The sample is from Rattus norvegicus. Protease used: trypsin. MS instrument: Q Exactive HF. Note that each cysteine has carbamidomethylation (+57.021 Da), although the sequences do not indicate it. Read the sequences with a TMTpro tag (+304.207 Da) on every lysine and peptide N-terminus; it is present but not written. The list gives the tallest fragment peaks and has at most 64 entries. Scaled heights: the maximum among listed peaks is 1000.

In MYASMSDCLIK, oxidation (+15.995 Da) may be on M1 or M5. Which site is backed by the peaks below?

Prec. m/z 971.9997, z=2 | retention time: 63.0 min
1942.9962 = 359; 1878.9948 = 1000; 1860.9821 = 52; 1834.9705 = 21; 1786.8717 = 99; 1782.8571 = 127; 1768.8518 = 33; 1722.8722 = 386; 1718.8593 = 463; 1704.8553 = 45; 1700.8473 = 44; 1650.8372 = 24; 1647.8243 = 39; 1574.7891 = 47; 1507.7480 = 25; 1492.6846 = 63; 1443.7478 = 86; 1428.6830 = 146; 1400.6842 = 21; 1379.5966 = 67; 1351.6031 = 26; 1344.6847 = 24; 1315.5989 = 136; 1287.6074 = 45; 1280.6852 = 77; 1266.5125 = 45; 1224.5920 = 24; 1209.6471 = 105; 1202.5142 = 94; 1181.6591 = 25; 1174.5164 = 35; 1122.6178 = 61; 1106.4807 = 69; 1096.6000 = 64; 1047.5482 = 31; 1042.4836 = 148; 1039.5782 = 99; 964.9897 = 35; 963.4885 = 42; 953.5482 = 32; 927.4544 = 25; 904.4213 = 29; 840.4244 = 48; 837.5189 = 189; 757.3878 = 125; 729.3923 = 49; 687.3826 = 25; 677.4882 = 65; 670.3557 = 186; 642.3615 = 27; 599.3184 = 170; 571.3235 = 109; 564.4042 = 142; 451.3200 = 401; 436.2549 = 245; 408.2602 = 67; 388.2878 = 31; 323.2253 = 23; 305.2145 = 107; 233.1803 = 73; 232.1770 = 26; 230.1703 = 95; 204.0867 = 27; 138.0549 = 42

The location is M5: MYASM[Oxidation]SDCLIK. b1 at 436.2549, b2 at 599.3184 and b3 at 670.3557 can be matched with the modification on M5, but not with it on M1.

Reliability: 0.99
Annotated peaks: 451.32 is y1, 1943.00 is prec, 436.25 is b1, 837.52 is y4, 670.36 is b3, 599.32 is b2, 1042.48 is b7-64, 1428.68 is b10-64, 564.40 is y2, 1315.60 is b9-64, 757.39 is b4, 571.32 is a2, 305.21 is cleaved tag, 1209.65 is y8-64, 1039.58 is y6, 1202.51 is b8-64, 1443.75 is y10-64, 1280.69 is y9-64, 1106.48 is b7, 408.26 is a1, 1379.60 is b9, 677.49 is y3, 1492.68 is b10, 1122.62 is y7-64, 729.39 is a4, 840.42 is b5-64, 1266.51 is b8, 963.49 is prec-17^2, 904.42 is b5, 642.36 is a3, 1351.60 is a9, 927.45 is b6-64, 1507.75 is y10, 1344.68 is y9